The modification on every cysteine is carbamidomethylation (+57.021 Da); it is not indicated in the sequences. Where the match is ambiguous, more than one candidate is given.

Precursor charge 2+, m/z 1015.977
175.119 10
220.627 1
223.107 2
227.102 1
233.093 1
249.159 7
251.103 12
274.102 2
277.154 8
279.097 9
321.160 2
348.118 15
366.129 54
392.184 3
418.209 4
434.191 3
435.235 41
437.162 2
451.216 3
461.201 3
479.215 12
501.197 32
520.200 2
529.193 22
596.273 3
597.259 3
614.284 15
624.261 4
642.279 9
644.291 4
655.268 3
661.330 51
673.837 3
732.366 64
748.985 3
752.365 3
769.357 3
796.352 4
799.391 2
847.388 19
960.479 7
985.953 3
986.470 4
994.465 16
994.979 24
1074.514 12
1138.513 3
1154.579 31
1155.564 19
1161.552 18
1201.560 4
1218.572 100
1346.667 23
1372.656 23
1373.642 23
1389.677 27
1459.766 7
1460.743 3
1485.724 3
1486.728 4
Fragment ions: {"175.119": "y_1 +R", "435.235": "y_3 +PY", "661.330": "y_5 +PE", "732.366": "y_6 +A", "847.388": "y_7 +D", "960.479": "y_8 +L", "1074.514": "y_9 +N", "1161.552": "y_10 +S", "1218.572": "y_11 +G", "1389.677": "y_12 +K(carb)", "251.103": "b_2 +YS", "366.129": "b_3 +D", "529.193": "b_4 +Y", "642.279": "b_5 +I", "479.215": "b_8²⁺ +K(carb)GS", "418.209": "y_3-NH3", "1372.656": "y_12-NH3", "1485.724": "y_13-NH3", "233.093": "b_2-H2O", "348.118": "b_3-H2O", "624.261": "b_5-H2O", "796.352": "b_6-NH3", "223.107": "a_2", "501.197": "a_4", "614.284": "a_5", "227.102": "PE internal", "249.159": "YI-CO internal", "277.154": "YI internal", "279.097": "DY internal", "392.184": "DYI internal", "1486.728": "y_13-NH3 13C"}
Sequence: YSDYIK(carb)GSNLDAPEPYR
ID confidence: 99%
Mods: carbamylation on K6; Calculated monoisotopic mass: 2029.9381 Da; Protein: DNA (cytosine-5)-methyltransferase 1 (DNMT1, P26358); Species: Homo sapiens; Order not fixed by the main ion series: Y1-S2, P13-E14, P15-Y16

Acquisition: The sample was prepared from Homo sapiens. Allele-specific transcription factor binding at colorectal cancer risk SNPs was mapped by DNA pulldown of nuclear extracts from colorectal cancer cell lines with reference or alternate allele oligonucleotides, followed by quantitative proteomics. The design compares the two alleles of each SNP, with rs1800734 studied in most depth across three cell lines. Conditions of this sample: strain: LoVo. Protein digestion was performed with trypsin. Note that fragmentation was by HCD.